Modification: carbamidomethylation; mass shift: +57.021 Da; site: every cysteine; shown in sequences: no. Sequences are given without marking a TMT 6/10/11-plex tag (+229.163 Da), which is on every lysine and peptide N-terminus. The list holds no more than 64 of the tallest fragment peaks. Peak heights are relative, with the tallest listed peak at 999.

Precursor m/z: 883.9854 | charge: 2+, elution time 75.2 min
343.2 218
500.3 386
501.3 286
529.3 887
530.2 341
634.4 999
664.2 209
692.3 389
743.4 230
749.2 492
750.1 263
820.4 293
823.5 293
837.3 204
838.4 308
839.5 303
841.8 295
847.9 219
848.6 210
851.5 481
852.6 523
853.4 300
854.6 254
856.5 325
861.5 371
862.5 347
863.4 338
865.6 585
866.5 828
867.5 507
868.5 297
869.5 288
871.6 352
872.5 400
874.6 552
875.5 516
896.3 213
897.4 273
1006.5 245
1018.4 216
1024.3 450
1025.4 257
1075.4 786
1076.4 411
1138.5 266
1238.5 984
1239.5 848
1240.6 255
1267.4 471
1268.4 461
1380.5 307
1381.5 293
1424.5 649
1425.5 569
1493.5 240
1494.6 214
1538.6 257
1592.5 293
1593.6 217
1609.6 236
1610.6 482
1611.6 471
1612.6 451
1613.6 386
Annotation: 500.3 is y4, 743.4 is y6, 871.6 is y7, 1018.4 is y8, 1075.4 is y9, 1238.5 is y10, 1424.5 is y12, 343.2 is b1, 529.3 is b3, 692.3 is b4, 749.2 is b5, 896.3 is b6, 1024.3 is b7, 1138.5 is b8, 1267.4 is b9, 1380.5 is b10, 1493.5 is b11, 1592.5 is b12, 1006.5 is b7-H2O, 664.2 is a4, 874.6 is prec-H2O^2, 530.2 is b3+i, 750.1 is b5+i, 1025.4 is b7+i, 1076.4 is y9+i, 1239.5 is y10+i, 1268.4 is b9+i, 1381.5 is b10+i, 1425.5 is y12+i, 1494.6 is b11+i, 1593.6 is b12+i
Interpretation: LGEYGFQNELIVR [confident]
Chemical formula: C78[13C]4H128N19[15N]O23
Calculated mass: 1765.9566 Da
Matched intensity: 50%
Backbone bonds with an ion: 11 of 12
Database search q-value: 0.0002
Observed mass: 1765.956 Da

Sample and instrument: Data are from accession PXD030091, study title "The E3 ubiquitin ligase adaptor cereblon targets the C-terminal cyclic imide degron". The study's record names Homo sapiens and Bos taurus. Sample conditions: strain: MM.1S; material: cells. Peptides were generated by digestion with trypsin. MS/MS on Orbitrap Fusion Lumos, fragmentation by CID. Fragment m/z values are accurate only to about 0.5.